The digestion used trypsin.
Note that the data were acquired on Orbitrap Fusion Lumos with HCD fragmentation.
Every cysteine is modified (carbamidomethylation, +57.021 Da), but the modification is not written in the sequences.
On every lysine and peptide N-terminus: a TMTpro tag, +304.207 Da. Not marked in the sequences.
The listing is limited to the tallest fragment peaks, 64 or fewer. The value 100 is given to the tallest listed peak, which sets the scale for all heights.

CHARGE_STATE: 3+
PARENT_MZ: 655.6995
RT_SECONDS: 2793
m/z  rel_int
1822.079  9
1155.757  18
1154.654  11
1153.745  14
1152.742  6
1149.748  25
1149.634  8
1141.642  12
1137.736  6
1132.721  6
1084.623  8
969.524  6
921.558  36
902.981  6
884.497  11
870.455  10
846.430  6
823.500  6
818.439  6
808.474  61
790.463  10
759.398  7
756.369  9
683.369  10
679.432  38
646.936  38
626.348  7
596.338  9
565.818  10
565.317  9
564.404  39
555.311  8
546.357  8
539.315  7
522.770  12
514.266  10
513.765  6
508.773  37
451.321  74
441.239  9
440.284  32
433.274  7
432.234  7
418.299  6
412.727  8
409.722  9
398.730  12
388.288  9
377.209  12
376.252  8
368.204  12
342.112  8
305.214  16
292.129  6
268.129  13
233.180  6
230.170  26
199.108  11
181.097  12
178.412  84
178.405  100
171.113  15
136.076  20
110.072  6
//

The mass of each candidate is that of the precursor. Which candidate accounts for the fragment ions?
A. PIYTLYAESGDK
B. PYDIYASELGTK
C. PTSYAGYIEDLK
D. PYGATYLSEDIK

Choice C, PTSYAGYIEDLK. Matched b and y ion counts: 1 for A, 1 for B, 7 for C and 4 for D.

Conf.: confident
Ions assigned: Y immonium = 136.08; internal-YAG = 292.13; intact tag = 305.21; y1 = 451.32; y2 = 564.40; y3 = 679.43; y4-H2O = 790.46; y4 = 808.47; y5 = 921.56; y6 = 1084.62; y7 = 1141.64